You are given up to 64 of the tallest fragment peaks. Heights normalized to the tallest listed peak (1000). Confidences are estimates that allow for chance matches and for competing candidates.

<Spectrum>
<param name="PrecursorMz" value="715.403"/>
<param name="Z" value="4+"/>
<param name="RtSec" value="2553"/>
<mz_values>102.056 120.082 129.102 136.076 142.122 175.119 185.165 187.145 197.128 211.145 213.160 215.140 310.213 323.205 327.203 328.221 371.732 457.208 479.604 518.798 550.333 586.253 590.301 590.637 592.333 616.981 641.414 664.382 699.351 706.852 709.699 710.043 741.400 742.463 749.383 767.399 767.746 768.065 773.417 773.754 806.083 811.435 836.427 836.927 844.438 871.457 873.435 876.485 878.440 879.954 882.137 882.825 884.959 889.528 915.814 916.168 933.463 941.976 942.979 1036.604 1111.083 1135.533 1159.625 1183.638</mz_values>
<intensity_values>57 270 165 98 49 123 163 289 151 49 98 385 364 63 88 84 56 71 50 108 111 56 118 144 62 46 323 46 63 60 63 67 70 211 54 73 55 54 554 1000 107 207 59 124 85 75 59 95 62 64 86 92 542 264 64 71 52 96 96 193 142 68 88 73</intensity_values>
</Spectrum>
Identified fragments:
y(1) +R	175.119
y(5)	641.414
y(6) +T	742.463
y(6)++	371.732
y(7) +F	889.528
y(8) +F	1036.604
y(8)++	518.798
y(9)++ +F	592.333
y(13)++	836.427
y(14)++ +P	884.959
y(14)+++	590.301
y(15)++ +N	941.976
y(18)++ +PKI	1111.083
y(19)++ +P	1159.625
y(19)+++	773.417
y(20)+++ +N	811.435
y(21)+++ +V	844.438
y(22)+++ +L	882.137
y(23)+++ +T	915.814
b(2) +IT	215.140
b(3) +L	328.221
y(15)-NH3++	933.463
b(2)-H2O	197.128
b(3)-H2O	310.213
a(2)	187.145
internal-LV-CO	185.165
internal-LV	213.160
internal-PPK	323.205
internal-LVN	327.203
internal-PPFD	457.208
internal-PPKIN	550.333
internal-PPFDE	586.253
Imm-E	102.056
Imm-F	120.082
y(14)+++ isotope	590.637
y(19)+++ isotope	773.754
Match: ITLVNPPKINPPFDEFFFTPKQLR
Conf.: probable
PTMs: none | Calculated monoisotopic mass: 2857.5531 Da | Intensity explained: 77% | Cleavages seen: 15 of 23 | Protein: sulfate adenylyltransferase (SAMN02745219_03055, A0A1M6L4S9) | Protein positions: 155-178 | Neutral mass: 2857.583 Da

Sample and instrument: In terms of species, the sample is from Desulfofundulus sp. TPOSR. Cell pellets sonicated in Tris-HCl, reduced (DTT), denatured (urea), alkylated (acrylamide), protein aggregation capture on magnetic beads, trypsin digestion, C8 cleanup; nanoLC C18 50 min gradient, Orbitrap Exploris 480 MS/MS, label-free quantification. Sample conditions: strain: TPOSR (DSM 110707); genome: GCF_011393055.1; material: cells; treatment: lactate (20 mM) as electron donor; time: mid-exponential phase. Cleaved with trypsin. Measured on Orbitrap Exploris 480 (HCD).